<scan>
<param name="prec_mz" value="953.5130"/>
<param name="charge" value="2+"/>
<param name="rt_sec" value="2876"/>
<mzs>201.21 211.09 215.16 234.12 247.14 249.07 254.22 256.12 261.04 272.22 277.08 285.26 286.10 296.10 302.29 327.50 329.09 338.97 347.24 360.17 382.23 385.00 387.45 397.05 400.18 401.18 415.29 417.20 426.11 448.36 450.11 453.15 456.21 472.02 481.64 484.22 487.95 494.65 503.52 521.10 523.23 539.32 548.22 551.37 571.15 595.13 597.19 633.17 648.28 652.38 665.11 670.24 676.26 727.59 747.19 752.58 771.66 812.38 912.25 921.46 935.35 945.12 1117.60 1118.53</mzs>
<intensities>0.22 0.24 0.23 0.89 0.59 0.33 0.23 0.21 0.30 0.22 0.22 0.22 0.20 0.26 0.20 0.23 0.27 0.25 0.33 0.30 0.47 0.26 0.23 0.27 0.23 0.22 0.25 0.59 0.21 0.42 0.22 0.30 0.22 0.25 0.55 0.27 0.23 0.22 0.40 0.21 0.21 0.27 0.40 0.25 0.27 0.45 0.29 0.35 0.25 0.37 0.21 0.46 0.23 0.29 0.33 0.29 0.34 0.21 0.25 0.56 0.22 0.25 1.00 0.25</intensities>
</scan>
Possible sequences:
1) VM[Oxidation]LGMLKPWEGTVTISK | 99%
PTMs: oxidation on M2; Elemental formula: C86H144N20O24S2; Theoretical neutral mass: 1905.0104 Da; Precursor error: +0.6 ppm; Source protein: High-affinity zinc uptake system ATP-binding protein ZnuC (znuC, O34946); Residues whose order the peaks leave open: V1-M2, L6-K7, P8-G11, T12-V13, S16-K17
Peak assignments:
234.12: y2
247.14: b2
347.24: y3
360.17: b3
417.20: b4
448.36: y4
548.22: b5
648.28: y6
1117.60: y10
1118.53: y10 isotope

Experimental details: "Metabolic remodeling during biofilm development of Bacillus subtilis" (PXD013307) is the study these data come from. Sample species: Bacillus subtilis subsp. subtilis NCIB 3610 = ATCC 6051 = DSM 10. Recorded for this sample: strain: NCIB 3610; material: pellicle biofilm cells; time: 28 h. The proteins had been digested by trypsin. Peptide fragmentation: HCD. The fragment scans are low resolution (about ±0.5 m/z).